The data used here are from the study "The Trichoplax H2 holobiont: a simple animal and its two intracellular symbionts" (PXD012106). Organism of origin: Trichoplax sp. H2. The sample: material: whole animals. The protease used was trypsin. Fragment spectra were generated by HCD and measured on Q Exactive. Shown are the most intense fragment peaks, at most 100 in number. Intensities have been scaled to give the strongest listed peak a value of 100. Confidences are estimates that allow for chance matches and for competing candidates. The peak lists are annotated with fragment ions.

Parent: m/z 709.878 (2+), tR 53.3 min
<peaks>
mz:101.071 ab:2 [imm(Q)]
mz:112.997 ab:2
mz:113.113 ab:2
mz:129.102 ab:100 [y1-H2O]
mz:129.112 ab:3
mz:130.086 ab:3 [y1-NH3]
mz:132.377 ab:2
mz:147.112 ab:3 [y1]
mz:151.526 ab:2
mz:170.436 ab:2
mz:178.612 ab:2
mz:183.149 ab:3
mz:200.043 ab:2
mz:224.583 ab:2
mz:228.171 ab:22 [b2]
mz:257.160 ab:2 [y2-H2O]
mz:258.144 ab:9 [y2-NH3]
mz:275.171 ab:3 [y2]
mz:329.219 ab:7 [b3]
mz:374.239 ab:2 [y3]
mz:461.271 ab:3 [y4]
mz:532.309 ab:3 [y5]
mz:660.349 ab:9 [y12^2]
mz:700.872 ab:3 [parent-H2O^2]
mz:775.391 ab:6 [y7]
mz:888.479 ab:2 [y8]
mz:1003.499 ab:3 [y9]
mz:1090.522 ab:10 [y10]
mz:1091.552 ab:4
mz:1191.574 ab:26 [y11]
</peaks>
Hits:
1. VKTSDIDQASVQK (99%)
Mods: none; Calculated monoisotopic mass: 1417.7413 Da; Share of listed intensity explained: 91%; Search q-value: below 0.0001; From protein: Dolichyl-diphosphooligosaccharide--protein glycosyltransferase subunit 2 (TRIADDRAFT_64329, B3SAA0); Precursor neutral mass: 1417.741 Da; Order not shown by the fragments: D7-Q8